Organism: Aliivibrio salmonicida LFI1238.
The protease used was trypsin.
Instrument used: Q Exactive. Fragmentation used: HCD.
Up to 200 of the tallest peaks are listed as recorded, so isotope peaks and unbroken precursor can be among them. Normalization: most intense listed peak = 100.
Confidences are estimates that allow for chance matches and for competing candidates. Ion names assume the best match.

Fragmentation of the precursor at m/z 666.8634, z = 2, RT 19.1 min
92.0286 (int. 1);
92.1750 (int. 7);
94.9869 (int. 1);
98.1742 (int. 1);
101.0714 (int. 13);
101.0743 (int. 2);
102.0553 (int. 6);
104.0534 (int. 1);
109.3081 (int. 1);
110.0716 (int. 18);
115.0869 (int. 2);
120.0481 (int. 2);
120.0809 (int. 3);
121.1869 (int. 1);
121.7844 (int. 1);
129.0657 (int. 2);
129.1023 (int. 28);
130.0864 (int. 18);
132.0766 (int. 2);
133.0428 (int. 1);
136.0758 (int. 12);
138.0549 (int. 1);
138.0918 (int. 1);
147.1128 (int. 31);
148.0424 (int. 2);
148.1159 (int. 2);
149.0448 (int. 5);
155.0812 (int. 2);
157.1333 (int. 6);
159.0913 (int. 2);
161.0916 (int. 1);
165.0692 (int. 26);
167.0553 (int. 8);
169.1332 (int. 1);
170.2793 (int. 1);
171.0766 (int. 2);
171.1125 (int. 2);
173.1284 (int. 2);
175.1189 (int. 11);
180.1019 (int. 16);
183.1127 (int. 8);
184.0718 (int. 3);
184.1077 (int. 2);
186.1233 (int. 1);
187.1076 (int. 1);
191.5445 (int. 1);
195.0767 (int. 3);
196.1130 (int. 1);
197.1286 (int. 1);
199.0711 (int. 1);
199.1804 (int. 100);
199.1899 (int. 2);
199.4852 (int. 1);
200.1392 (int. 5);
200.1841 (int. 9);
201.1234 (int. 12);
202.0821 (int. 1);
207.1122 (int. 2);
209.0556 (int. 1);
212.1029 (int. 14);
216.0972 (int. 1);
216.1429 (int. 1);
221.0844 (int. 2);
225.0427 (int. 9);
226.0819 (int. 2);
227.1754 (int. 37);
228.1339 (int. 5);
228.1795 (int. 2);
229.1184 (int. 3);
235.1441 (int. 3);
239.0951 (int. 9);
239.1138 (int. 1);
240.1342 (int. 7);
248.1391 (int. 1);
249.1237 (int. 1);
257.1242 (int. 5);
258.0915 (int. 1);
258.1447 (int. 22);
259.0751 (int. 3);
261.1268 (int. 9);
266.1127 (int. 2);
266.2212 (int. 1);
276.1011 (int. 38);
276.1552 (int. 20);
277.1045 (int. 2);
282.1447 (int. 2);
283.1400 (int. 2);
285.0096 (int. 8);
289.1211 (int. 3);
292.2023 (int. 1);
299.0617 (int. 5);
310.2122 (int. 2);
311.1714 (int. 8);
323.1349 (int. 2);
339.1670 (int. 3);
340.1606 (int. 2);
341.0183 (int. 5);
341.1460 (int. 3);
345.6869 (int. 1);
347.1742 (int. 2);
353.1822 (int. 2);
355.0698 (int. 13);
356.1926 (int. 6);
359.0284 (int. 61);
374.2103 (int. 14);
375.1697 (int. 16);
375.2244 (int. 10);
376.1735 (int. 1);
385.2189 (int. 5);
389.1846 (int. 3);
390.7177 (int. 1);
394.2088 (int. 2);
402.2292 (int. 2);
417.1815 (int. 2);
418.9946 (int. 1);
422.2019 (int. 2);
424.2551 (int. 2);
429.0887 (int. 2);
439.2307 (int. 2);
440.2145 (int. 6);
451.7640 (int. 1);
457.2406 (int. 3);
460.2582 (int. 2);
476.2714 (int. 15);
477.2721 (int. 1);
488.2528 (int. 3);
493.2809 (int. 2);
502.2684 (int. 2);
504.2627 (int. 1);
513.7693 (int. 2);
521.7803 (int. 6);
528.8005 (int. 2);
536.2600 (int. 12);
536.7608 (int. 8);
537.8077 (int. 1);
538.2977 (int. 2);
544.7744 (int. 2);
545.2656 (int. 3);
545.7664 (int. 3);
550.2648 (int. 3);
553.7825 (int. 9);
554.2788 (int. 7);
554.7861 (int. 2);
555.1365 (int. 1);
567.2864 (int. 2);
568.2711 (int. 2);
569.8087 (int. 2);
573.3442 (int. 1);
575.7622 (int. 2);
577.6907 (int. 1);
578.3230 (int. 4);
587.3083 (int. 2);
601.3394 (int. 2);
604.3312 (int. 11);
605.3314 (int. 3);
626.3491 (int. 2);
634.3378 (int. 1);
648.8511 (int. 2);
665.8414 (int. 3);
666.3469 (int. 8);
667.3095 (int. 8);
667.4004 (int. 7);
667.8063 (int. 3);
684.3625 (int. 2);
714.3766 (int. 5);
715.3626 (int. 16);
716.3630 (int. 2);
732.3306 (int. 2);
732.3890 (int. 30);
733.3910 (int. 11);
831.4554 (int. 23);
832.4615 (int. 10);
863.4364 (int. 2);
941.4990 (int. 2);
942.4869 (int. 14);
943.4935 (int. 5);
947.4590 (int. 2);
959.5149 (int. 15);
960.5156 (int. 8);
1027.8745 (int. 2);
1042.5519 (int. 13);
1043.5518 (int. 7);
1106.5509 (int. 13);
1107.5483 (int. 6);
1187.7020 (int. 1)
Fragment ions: a2 at 199.18 | internal-M(ox)Q at 276.10 | b2 at 227.18 | y1 at 147.11 | y6 at 732.39 | y1-H2O at 129.10 | y7 at 831.46 | y2-H2O at 258.14 | y2 at 276.16 | y1-NH3 at 130.09 | internal-M(ox)QV at 375.17 | y6-NH3 at 715.36 | y8 at 959.51 | y4 at 476.27 | b3 at 374.21 | y8-NH3 at 942.49 | y9-CH4SO at 1042.55 | y9 at 1106.55 | imm. Q at 101.07 | internal-TV at 201.12 | y5 at 604.33 | y6 iso1 at 733.39 | y3 at 375.22 | y7 iso1 at 832.46 | internal-IM(ox) at 261.13 | y9++ at 553.78 | internal-TV-H2O at 183.11 | y8 iso1 at 960.52 | y9-CH4SO iso1 at 1043.55 | y9++ iso1 at 554.28 | internal-QVQ at 356.19 | y9-CH4SO++ at 521.78 | y9 iso1 at 1107.55 | imm. E at 102.06 | y6-H2O at 714.38 | y8-NH3 iso1 at 943.49 | internal-QQ at 257.12 | internal-QV-CO at 200.14 | internal-QV at 228.13 | internal-VQQT at 457.24 | y5 iso1 at 605.33 | internal-IM(ox)Q at 389.18 | y9-NH3++ at 545.27 | internal-IM(ox)QV at 488.25 | internal-VE at 229.12 | y9-NH3++ iso1 at 545.77 | internal-M(ox)Q iso1 at 277.10 | b4 at 502.27 | y5-NH3 at 587.31 | y8-H2O at 941.50 | y9-H2O++ at 544.77 | b3-CH4SO at 310.21 | b2 iso1 at 228.18 | y6-NH3 iso1 at 716.36 | b5 at 601.34 | internal-TV-CO at 173.13 | y1 iso1 at 148.12 | internal-M(ox)QV iso1 at 376.17 | y4 iso1 at 477.27 | a5 at 573.34 | imm. M at 104.05
Top hit: LIM(ox)QVQQTVEK (very strong)
Formula: C57H101N15O19S; Monoisotopic mass: 1331.7119 Da; Explained intensity: 58%; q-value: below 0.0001; Protein: Chaperone protein skp (VSAL_I2418, B6EK48); Organism: Aliivibrio salmonicida; Measured neutral mass: 1331.712 Da